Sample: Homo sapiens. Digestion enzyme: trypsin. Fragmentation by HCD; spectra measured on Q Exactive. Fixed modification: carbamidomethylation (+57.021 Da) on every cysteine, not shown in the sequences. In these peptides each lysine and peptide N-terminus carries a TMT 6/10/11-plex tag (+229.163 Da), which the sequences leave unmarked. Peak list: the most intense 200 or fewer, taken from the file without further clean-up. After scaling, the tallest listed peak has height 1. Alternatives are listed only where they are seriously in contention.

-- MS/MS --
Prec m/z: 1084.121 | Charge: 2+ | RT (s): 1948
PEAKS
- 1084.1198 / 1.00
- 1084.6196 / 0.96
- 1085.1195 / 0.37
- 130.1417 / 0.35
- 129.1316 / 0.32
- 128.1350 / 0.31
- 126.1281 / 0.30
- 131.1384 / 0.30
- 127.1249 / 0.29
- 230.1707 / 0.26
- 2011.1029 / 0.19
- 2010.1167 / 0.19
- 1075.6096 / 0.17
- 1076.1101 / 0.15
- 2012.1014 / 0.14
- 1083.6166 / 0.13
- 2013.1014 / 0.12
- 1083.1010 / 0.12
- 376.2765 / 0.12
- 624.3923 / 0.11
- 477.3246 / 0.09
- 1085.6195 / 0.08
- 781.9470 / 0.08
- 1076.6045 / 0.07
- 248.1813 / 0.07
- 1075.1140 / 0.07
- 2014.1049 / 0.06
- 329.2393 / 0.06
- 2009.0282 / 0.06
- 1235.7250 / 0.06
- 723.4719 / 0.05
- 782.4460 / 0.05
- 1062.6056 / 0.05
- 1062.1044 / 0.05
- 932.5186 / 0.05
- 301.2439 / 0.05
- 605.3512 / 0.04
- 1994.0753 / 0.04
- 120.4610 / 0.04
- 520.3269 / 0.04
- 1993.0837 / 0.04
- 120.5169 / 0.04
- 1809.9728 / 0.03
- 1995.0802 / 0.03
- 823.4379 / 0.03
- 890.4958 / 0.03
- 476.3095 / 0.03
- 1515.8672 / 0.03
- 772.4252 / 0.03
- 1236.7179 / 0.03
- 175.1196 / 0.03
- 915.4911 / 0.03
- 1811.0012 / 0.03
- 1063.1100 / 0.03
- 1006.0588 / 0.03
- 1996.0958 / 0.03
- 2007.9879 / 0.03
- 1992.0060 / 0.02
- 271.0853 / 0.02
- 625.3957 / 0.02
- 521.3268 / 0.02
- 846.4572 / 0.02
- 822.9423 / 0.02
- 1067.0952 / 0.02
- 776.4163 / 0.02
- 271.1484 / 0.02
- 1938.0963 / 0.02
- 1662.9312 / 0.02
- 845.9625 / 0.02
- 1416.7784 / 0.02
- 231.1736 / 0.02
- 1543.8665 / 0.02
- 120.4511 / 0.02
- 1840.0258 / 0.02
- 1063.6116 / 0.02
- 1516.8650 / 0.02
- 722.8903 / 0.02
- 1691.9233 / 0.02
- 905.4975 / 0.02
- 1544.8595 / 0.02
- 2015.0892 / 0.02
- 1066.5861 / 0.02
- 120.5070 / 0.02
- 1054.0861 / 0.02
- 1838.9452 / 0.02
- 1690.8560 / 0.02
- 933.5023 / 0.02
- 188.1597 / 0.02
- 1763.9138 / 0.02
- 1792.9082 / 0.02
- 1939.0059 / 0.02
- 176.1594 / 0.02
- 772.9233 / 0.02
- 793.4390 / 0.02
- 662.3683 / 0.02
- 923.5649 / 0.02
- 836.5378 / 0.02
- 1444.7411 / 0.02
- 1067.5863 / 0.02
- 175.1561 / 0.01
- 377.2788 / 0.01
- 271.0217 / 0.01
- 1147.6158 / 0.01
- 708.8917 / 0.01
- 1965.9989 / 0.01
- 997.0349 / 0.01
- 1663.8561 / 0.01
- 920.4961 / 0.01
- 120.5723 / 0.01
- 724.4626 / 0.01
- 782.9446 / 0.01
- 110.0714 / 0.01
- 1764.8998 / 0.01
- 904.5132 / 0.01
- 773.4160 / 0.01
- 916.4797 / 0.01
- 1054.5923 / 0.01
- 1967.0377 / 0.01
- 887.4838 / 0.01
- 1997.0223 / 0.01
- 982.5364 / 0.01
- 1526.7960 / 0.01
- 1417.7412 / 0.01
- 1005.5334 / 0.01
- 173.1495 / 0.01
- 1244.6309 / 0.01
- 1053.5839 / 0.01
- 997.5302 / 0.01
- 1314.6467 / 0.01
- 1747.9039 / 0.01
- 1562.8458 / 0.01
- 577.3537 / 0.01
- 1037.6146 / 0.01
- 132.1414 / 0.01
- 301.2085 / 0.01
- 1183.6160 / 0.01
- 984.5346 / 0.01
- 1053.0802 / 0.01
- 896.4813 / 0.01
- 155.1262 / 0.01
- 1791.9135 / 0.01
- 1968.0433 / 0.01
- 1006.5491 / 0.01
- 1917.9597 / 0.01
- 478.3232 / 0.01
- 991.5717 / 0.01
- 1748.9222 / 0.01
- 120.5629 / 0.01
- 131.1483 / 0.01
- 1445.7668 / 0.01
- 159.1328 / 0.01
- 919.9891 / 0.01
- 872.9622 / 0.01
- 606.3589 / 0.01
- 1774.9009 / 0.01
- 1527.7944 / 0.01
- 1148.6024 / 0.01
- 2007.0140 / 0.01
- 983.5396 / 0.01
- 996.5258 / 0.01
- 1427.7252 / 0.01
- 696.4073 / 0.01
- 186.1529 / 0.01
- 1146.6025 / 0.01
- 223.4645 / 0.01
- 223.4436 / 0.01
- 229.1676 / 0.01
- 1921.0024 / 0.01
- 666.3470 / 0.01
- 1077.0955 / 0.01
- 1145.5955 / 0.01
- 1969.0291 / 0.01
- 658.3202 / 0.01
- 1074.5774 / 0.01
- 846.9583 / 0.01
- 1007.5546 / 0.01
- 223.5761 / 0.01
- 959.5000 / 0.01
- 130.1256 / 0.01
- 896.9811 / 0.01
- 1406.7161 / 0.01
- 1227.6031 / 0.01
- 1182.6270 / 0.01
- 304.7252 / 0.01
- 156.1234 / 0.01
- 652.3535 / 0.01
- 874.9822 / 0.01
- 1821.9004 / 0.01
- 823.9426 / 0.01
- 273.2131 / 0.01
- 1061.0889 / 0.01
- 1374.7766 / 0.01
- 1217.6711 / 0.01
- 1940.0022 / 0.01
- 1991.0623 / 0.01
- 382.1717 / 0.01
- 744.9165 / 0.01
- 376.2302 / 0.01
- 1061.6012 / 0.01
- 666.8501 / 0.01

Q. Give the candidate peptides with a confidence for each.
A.
- VFEGNRPTNSIVFTK, almost certain, 99%

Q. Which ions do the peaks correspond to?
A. 126.1281 reporter; 127.1249 reporter; 128.1350 reporter; 129.1316 reporter; 130.1417 reporter; 131.1384 reporter; 131.1483 reporter; 132.1414 reporter M+1; 230.1707 intact tag; 231.1736 intact tag M+1; 301.2439 a1+; 329.2393 b1+; 376.2765 y1+; 377.2788 y1+ M+1; 476.3095 b2+; 477.3246 y2+; 478.3232 y2+ M+1; 577.3537 a3+; 605.3512 b3+; 606.3589 b3+ M+1; 624.3923 y3+; 625.3957 y3+ M+1; 662.3683 b4+; 666.3470 b10++; 666.8501 b10++ M+1; 696.4073 y10++; 722.8903 b11++; 723.4719 y4+; 744.9165 y11-NH3++; 772.4252 b12++; 772.9233 b12++ M+1; 776.4163 b5+; 781.9470 y12++; 782.4460 y12++ M+1; 782.9446 y12++ M+2; 836.5378 y5+; 845.9625 b13++; 846.4572 b13++ M+1; 846.9583 b13++ M+2; 887.4838 b14-H2O++; 896.4813 b14++; 896.9811 b14++ M+1; 915.4911 b6-NH3+; 923.5649 y6+; 932.5186 b6+; 1037.6146 y7+; 1075.1140 prec-H2O++; 1075.6096 prec-NH3++; 1076.1101 prec-NH3++ M+1; 1076.6045 prec-NH3++ M+2; 1084.1198 prec++; 1084.6196 prec++ M+1; 1085.1195 prec++ M+2; 1085.6195 prec++ M+3; 1235.7250 y9+; 1236.7179 y9+ M+1; 1543.8665 b12+; 1544.8595 b12+ M+1; 1691.9233 y13+